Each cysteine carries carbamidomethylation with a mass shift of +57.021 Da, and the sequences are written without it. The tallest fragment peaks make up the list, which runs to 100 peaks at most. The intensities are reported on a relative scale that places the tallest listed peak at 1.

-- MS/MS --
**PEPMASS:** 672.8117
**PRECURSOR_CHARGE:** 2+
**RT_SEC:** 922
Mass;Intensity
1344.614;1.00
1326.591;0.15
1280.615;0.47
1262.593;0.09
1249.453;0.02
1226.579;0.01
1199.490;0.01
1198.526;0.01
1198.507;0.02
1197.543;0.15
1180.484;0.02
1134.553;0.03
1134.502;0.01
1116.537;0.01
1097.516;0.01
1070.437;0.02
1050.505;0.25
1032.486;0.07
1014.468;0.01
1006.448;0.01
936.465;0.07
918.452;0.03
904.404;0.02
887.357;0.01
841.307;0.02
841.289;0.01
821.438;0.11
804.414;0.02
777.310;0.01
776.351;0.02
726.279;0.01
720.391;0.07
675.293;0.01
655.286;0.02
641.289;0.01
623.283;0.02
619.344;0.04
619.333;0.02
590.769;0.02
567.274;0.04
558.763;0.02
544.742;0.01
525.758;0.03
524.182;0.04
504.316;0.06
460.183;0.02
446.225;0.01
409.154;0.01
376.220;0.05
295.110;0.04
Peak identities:
b2	295.11
y3	376.22
b3	409.15
int(TTDK)	446.23
b4-64	460.18
y4	504.32
b4	524.18
y9^2+	525.76
y5	619.34
y6	720.39
b6	726.28
b7-64	777.31
y7-17	804.41
y7	821.44
b7	841.31
y8-18	918.45
y8	936.47
b9-64	1006.45
y9	1050.51
b10-64	1134.50
y10	1197.54
b10	1198.51
precursor	1344.61
Call: FM(ox)NDTTDKTQK (confidence 99%)
Modified residues: oxidation on M2; Formula: C55H89N15O22S; Monoisotopic mass: 1343.6027 Da; Precursor error: +4.5 ppm; Share of listed intensity explained: 64%; Cleavages seen: 9 of 10; Species: Chryseobacterium nematophagum; Order taken from the database: T9-Q10

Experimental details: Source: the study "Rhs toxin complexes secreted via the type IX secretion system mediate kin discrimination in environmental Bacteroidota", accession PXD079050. This one is from Chryseobacterium nematophagum. Sample conditions: material: culture supernatant (secreted proteins); time: overnight culture; extract: TCA precipitation. Peptides were generated by digestion with trypsin. The peptides were measured on timsTOF HT.